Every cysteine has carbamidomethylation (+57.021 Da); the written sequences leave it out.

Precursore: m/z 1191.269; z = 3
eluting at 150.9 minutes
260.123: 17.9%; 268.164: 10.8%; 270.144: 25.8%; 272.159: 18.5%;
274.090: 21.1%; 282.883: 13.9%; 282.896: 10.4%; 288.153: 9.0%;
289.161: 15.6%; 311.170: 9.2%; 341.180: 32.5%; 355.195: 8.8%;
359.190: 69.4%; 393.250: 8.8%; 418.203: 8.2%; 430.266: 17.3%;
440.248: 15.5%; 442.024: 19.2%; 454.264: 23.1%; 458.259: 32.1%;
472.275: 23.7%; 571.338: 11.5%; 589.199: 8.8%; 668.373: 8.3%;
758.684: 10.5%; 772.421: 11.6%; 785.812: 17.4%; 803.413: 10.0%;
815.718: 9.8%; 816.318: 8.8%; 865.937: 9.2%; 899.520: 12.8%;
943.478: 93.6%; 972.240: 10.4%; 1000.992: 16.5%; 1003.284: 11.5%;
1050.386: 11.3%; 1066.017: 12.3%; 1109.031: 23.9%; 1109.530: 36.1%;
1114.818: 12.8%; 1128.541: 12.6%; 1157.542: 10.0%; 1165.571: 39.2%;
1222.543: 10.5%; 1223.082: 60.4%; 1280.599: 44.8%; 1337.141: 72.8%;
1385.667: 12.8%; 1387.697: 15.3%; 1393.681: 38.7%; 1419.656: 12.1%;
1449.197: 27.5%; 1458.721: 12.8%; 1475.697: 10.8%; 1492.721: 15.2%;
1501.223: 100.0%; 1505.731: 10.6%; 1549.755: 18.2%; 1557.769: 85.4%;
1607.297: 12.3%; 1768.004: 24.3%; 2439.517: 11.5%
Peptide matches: {"VSTAVISQLLDDLSEDGVLNDLERESILEENR": "90%"}
Elemental formula: C150H251N41O59; Monoisotopic mass: 3570.7901 Da; Share of listed intensity explained: 68%; Backbone bonds with an ion: 15 of 31; Protein match: CARD domain-containing protein (A0A671UWN0); Residues: 17-48; Stretches of unproven order: V1-T3, S7-Q8, S14-E15, G17-D21, L22-E29, N31-R32
Interpreted peaks: int. STA 260.123, b3-H2O 270.144, int. TAV 272.159, b3 288.153, y2 289.161, b4-H2O 341.180, b4 359.190, y3 418.203, a5 430.266, b5-H2O 440.248, b5 458.259, b6 571.338, b9 899.520, y16++ 943.478, y17++ 1000.992, y19++ 1109.031, y19++ iso1 1109.530, y20++ 1165.571, y21++ 1223.082, y22++ 1280.599, y23++ 1337.141, y11 1387.697, y24++ 1393.681, y25-NH3++ 1449.197, y26-NH3++ 1492.721, y26++ 1501.223, y27++ 1557.769, y28++ 1607.297

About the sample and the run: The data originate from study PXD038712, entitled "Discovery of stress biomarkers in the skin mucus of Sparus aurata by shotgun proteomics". The sample originates from Sparus aurata. Recorded for this sample: material: skin mucus; treatment: repeated net-handling. Proteolytic enzyme: trypsin. Instrument used: Q Exactive.